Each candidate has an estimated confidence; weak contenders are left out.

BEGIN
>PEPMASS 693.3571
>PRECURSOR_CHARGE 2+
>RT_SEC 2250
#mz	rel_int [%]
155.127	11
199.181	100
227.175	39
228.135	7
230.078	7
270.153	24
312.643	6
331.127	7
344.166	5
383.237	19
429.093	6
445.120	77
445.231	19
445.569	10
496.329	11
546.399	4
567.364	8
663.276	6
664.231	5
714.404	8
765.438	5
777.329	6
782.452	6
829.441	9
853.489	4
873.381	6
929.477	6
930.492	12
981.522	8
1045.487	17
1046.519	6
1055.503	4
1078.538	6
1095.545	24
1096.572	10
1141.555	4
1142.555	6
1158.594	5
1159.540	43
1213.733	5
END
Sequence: LLNDTDM(ox)AIIDK(+8)
Confidence: firm
Modified residues: oxidation on M7 and a heavy SILAC label on K12
Chemical formula: C52[13C]6H100N12[15N]2O22S
Theoretical neutral mass: 1384.6999 Da
Backbone bonds with an ion: 8 of 11
Protein match: Ribose-phosphate pyrophosphokinase (prs, P0A719)
Position in protein: 183-194
Observed mass: 1384.700 Da
Order not fixed by the main ion series: D4-D6
Marked peaks: 199.181 a2, 1159.540 y10, 227.175 b2, 270.153 y2, 1095.545 y10-CH4SO, 383.237 y3, 1045.487 y9, 496.329 y4, 155.127 y1, 714.404 y6, 567.364 y5, 228.135 int(LN), 331.127 int(NDT), 230.078 int(ND), 873.381 b8-NH3

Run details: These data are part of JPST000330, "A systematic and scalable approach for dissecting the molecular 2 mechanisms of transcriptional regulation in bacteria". organism=Escherichia coli. The sample was digested using trypsin. The instrument in this experiment was LTQ Orbitrap Elite; ions were fragmented by HCD.